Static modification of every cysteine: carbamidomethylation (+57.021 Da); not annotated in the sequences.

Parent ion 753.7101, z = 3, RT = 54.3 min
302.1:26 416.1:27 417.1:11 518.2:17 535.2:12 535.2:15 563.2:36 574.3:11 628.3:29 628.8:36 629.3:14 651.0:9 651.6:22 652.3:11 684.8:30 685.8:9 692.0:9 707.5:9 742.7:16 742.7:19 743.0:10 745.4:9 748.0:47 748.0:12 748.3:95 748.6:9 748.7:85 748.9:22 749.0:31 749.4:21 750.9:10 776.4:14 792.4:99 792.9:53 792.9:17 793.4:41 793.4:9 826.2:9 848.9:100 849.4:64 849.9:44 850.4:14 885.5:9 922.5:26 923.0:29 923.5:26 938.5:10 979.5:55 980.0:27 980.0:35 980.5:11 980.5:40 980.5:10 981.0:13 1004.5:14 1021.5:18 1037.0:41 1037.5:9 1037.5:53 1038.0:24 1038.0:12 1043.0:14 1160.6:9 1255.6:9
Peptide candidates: {"WDNFLSQLPHPSGLEPFFK": "98%"}
Modifications: none
Calculated mass: 2258.1160 Da
Protein: Photosystem I P700 chlorophyll a apoprotein A2 (psaB, P19431)
Position in protein: 209-227
Precursor neutral mass: 2258.108 Da
Residues whose order the peaks leave open: P9-H10, P11-K19
Peaks accounted for: y9 (1021.5), y11 (1255.6), y11^2 (628.8), y12^2 (684.8), y13^2 (748.7), y14^2 (792.4), y15^2 (848.9), y16^2 (923.0), y17^2 (979.5), y18^2 (1037.5), y18^3 (692.0), b2 (302.1), b3 (416.1), b4 (563.2), b8 (1004.5), b6-18 (745.4), a4 (535.2), prec-18^3 (748.0), b3 isotope (417.1)

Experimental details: Sample species: Euglena gracilis. Recorded for this sample: strain: NIES-48; material: cells; treatment: aerobic; medium: nitrogen-free modified Cramer-Myers medium pH 3.5; extract: K-epsilon-GG ubiquitin remnant peptide enrichment; method: timsTOF HT, 60 min gradient, DDA. The peptides result from digestion with trypsin. Fragments were measured at unit resolution, so match them within 0.5 m/z.